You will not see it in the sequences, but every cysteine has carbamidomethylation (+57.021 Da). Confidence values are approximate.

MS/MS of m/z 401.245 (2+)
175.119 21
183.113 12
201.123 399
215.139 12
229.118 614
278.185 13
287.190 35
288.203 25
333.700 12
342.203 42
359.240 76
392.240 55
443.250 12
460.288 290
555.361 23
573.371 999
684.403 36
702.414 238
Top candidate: VELTALR
How sure: high
Molecular formula: C35H64N10O11 | Backbone bonds with an ion: 6 of 6 | Observed mass: 800.475 Da
Ion assignments:
175.119: y1
288.203: y2
359.240: y3
460.288: y4
573.371: y5
287.190: y5 2+
702.414: y6
229.118: b2
342.203: b3
443.250: b4
555.361: y5-H2O
278.185: y5-H2O 2+
684.403: y6-H2O
201.123: a2
392.240: p-H2O 2+
215.139: int LT

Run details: Sample conditions: run type: standard. Fragmentation was carried out by HCD. No biological sample was used; the peptides were synthesised.